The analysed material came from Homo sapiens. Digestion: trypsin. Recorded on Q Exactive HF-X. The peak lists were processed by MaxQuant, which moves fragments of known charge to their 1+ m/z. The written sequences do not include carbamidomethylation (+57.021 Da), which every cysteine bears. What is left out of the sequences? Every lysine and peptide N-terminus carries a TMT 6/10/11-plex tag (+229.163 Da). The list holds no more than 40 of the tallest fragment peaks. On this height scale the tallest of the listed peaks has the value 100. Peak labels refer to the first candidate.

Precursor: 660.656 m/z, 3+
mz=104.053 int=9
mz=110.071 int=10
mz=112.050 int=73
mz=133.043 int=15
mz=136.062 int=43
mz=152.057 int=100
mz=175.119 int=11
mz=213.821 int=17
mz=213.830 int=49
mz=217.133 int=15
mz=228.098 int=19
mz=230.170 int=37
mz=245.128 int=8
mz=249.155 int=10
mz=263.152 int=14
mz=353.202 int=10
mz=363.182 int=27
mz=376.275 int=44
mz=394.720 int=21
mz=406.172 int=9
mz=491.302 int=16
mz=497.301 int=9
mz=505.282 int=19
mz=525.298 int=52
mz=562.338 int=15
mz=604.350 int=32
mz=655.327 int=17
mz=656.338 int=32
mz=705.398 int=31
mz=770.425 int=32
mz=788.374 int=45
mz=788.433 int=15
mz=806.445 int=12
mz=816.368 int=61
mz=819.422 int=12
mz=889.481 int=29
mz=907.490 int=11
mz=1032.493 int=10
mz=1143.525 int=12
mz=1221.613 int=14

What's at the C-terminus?
Lysine [K].

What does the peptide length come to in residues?
It contains 13 residues.

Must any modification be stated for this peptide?
No, there is none to report.

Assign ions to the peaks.
104.053,imm M
110.071,imm H
133.043,imm C(cam)
230.170,tag ion
263.152,b3++
376.275,y1
491.302,y2
497.301,a3
525.298,b3
562.338,y3
656.338,b4
788.374,a5
816.368,b5
819.422,y5
1143.525,b8-H2O

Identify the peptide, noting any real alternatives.
1) TGHMCPFTCPADK (firm, 99%)

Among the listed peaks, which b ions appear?
b3, b4 and b5.